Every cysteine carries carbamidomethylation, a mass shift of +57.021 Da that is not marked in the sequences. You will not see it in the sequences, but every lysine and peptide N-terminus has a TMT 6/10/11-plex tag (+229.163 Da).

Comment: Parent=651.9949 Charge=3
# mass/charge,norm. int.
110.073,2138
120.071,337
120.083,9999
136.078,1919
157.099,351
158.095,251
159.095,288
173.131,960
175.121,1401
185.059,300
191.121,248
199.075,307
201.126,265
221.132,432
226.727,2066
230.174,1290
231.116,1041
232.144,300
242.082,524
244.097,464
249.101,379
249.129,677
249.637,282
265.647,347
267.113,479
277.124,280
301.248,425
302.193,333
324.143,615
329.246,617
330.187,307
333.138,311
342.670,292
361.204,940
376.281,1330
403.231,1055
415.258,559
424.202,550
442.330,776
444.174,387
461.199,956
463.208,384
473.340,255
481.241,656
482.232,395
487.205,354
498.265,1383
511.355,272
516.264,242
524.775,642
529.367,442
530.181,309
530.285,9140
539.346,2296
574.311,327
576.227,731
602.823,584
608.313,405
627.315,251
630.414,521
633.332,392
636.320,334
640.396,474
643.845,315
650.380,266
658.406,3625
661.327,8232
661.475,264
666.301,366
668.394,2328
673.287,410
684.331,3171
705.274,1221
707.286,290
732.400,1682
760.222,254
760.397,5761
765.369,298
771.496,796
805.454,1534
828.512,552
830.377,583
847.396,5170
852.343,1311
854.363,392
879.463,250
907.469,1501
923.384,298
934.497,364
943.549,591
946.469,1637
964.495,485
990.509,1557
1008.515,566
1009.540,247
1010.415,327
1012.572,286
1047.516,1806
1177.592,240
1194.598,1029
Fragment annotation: [(175.121, "y1 +R"), (361.204, "y2 +W"), (498.265, "y3 +H"), (249.637, "y3(2+)"), (627.315, "y4 +E"), (684.331, "y5 +G"), (342.670, "y5(2+)"), (847.396, "y6 +Y"), (424.202, "y6(2+)"), (946.469, "y7 +V"), (1047.516, "y8 +T"), (1194.598, "y9 +F"), (415.258, "b2 +GQ"), (530.285, "b3 +D"), (661.327, "b4 +M"), (760.397, "b5 +V"), (907.469, "b6 +F"), (1008.515, "b7 +T"), (158.095, "y1-17"), (481.241, "y3-17"), (830.377, "y6-17"), (990.509, "b7-18"), (633.332, "a4"), (732.400, "a5"), (879.463, "a6"), (173.131, "int TV-28"), (201.126, "int TV"), (221.132, "int FT-28"), (231.116, "int MV"), (244.097, "int QD"), (249.101, "int EH-18"), (249.129, "int FT"), (267.113, "int EH"), (487.205, "int YGEH"), (110.073, "imm. H"), (120.083, "imm. F"), (136.078, "imm. Y"), (159.095, "imm. W"), (230.174, "tag ion")]
Leading candidate: GQDMVFTVYGEHWR (firm)
Mods: only the fixed ones
Monoisotopic mass: 1952.9406 Da
Mass error: +11.4 ppm
Backbone bonds with an ion: 12 of 13
Precursor neutral mass: 1952.963 Da
Order taken from the database: G1-Q2

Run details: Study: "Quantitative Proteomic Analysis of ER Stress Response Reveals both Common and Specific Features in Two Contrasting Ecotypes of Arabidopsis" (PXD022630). Sample: Arabidopsis thaliana. Conditions of this sample: material: whole seedlings. The protease used was trypsin. Instrument and fragmentation method: Q Exactive, HCD.